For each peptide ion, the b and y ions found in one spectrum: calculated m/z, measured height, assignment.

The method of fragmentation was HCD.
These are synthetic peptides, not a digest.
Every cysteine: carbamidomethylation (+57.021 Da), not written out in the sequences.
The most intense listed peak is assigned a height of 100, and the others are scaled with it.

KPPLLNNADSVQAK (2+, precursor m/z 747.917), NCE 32
147.113 8 y1
218.150 15 y2
226.155 11 b2
346.208 8 y3
436.292 2 b4
445.277 1 y4
482.267 1 b9++
525.783 2 b10++
530.275 1 y10++
532.309 11 y5
549.376 3 b5
575.317 1 b11++
635.344 11 y12++
639.346 1 b12++
647.336 3 y6
663.419 1 b6
674.865 2 b13++
683.870 100 y13++
718.373 3 y7
777.462 1 b7
832.416 3 y8
848.499 1 b8
946.459 9 y9
963.526 7 b9
1050.558 6 b10
1059.543 8 y10
1149.626 11 b11
1172.627 3 y11
1269.680 28 y12
1277.685 6 b12
1348.722 3 b13
1366.733 4 y13

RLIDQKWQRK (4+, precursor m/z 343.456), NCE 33
147.113 19 y1
270.192 100 b2
303.214 11 y2
309.180 10 y4++
373.227 10 y5++
383.277 18 b3
431.272 31 y3
437.256 5 y6++
494.770 5 y7++
498.303 38 b4
617.352 74 y4
745.447 20 y5

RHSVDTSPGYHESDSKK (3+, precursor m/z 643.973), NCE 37
147.113 78 y1
298.151 45 b5++
348.675 20 b6++
362.240 50 y3
415.704 27 y7++
480.268 15 b4
564.299 34 y5
574.273 45 y10++
595.295 100 b5
619.289 27 b11++
683.810 35 b12++
693.341 52 y6
696.342 22 b6
783.374 70 b7
784.840 29 b14++
830.400 25 y7
892.403 14 b16++
937.449 54 b9
1050.485 24 y9
1100.512 80 b10
1147.538 33 y10

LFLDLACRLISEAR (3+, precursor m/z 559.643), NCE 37
175.119 12 y1
246.156 38 y2
261.160 21 b2
375.199 1 y3
422.754 2 y7++
462.231 8 y4
489.271 1 b4
502.769 4 y8++
538.287 13 y9++
575.315 5 y5
594.830 63 y10++
652.343 45 y11++
688.399 7 y6
708.885 100 y12++
782.419 41 y13++
989.524 1 b8
1102.608 1 b9

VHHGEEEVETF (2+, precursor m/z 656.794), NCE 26
166.086 42 y1
237.135 10 b2
267.134 92 y2
345.154 1 b6++
374.194 8 b3
396.177 10 y3
409.675 18 b7++
431.215 2 b4
459.209 41 b8++
495.245 2 y4
523.731 82 b9++
560.258 12 b5
574.254 95 b10++
607.260 1 y10++
624.288 1 y5
689.300 9 b6
818.343 46 b7
882.373 1 y7
917.411 62 b8
1046.454 100 b9
1076.453 3 y9
1147.501 12 b10

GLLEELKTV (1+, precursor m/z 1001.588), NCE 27
284.197 9 b3
347.229 32 y3
413.239 15 b4
460.313 21 y4
542.282 63 b5
589.356 12 y5
655.366 82 b6
718.398 8 y6
783.461 27 b7
831.482 6 y7
884.509 100 b8

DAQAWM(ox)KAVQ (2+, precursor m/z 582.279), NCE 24
147.076 100 y1
187.071 13 b2
246.145 26 y2
315.130 29 b3
317.182 1 y3
386.167 28 b4
389.699 3 y6++
424.192 12 b7++
425.218 1 y7++
445.277 10 y4
459.711 37 b8++
489.247 26 y8++
509.245 11 b9++
524.766 2 y9++
572.246 7 b5
592.312 21 y5
719.282 7 b6
778.392 44 y6
847.377 5 b7
849.429 45 y7
918.414 44 b8
977.487 3 y8
1017.482 93 b9

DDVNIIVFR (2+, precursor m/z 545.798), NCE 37
175.119 33 y1
231.061 42 b2
322.187 17 y2
330.130 17 b3
421.256 43 y3
444.173 13 b4
534.340 100 y4
557.257 5 b5
647.424 48 y5
761.467 93 y6
860.535 13 y7

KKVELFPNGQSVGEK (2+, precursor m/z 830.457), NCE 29
147.113 9 y1
257.197 19 b2
276.155 3 y2
333.177 19 y3
356.266 14 b3
432.245 7 y4
485.308 11 b4
519.277 9 y5
598.392 25 b5
614.838 1 b11++
647.336 2 y6
692.883 2 b13++
704.357 8 y7
745.461 45 b6
757.404 8 b14++
766.409 22 y14++
818.400 7 y8
915.453 100 y9
1013.578 2 b9
1062.521 45 y10
1141.636 3 b10
1175.605 18 y11
1228.668 3 b11
1304.648 19 y12
1327.737 7 b12
1403.717 23 y13
1513.801 3 b14
1531.812 2 y14